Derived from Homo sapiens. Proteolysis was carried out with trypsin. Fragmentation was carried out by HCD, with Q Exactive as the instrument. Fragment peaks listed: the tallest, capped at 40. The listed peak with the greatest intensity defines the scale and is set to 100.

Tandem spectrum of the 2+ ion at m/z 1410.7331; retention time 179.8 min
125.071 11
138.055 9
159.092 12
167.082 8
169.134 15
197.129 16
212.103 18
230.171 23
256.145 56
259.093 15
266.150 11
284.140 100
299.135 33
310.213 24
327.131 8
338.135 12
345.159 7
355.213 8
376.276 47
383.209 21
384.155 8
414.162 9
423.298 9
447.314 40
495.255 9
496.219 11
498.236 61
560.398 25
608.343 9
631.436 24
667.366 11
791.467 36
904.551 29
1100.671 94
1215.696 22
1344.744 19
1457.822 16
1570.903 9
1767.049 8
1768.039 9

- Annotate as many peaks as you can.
  376.276	y1
447.314	y2
560.398	y3
631.436	y4
791.467	y5
904.551	y6
1100.671	y8
1215.696	y9
1344.744	y10
1457.822	y11
1570.903	y12
259.093	b2
338.135	b3-H2O
169.134	int(PV-CO)
197.129	int(PV)
212.103	int(PN)
256.145	int(PW-CO)
284.140	int(PW)
299.135	int(PNS)
310.213	int(PVL)
327.131	int(DPN)
345.159	int(LC(cam)A)
383.209	int(PWV)
414.162	int(DPNS)
423.298	int(PVLL)
495.255	int(PNSPV)
498.236	int(PWVD)
608.343	int(PNSPVL)
667.366	int(PVLLED)
159.092	W immonium
230.171	intact tag

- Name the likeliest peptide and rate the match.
  EEPWVDPNSPVLLEDPVLC(cam)ALAK(tmt)
Posterior probability: 99%

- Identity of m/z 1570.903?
  Assignment for m/z 1570.903: y12, i.e. the last 12 residues (LLEDPVLCALAK), charge 1+.

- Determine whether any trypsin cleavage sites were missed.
  None.

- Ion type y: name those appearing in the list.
  y1, y2, y3, y4, y5, y6, y8, y9, y10, y11 and y12.